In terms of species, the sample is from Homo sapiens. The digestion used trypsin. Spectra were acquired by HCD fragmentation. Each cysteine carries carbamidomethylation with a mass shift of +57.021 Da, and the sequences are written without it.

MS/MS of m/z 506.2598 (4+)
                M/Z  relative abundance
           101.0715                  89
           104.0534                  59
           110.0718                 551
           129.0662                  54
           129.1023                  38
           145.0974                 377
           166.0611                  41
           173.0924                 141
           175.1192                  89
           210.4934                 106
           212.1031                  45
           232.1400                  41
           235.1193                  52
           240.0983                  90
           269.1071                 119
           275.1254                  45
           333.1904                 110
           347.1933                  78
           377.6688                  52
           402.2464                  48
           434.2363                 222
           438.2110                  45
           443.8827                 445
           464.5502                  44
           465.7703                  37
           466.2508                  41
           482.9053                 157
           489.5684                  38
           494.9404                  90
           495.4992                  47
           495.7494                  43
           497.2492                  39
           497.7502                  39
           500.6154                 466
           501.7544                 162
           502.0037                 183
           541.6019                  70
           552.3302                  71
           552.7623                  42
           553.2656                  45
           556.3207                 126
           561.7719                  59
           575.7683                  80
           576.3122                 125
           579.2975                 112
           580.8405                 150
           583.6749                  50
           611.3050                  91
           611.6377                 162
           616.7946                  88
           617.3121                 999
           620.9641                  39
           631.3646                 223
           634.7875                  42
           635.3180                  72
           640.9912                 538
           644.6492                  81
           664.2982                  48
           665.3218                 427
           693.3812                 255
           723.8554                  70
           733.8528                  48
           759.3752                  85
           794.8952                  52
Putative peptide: TANLRHPQRPCDAATTGR
Assignment confidence: confident, 99%
Other possibilities: none found
Formula: C81H136N32O27S
Theoretical neutral mass: 2020.9973 Da
Error: +6.3 ppm
Bonds covered: 14 of 17
From protein: Protein FAM161B (FAM161B, Q96MY7)
Location: 405-422
Organism: Homo sapiens
Neutral mass: 2021.010 Da
Order not shown by the fragments: R9-D12
Peak assignments: y1 at 175.1192, y2 at 232.1400, y3 at 333.1904, y4 at 434.2363, y6 at 576.3122, y10^2 at 552.7623, y11^2 at 616.7946, y12^2 at 665.3218, y12^3 at 443.8827, y13^2 at 733.8528, y13^3 at 489.5684, y14^3 at 541.6019, y15^3 at 579.2975, y16^3 at 617.3121, y17^3 at 640.9912, b2 at 173.0924, b5 at 556.3207, b6 at 693.3812, b6^2 at 347.1933, b12^2 at 723.8554, b12^3 at 482.9053, b13^2 at 759.3752, b14^2 at 794.8952, a2 at 145.0974, precursor-H2O^4 at 501.7544, precursor-NH3^4 at 502.0037, internal HP at 235.1193, Q immonium at 101.0715, H immonium at 110.0718, y10^2 13C at 553.2656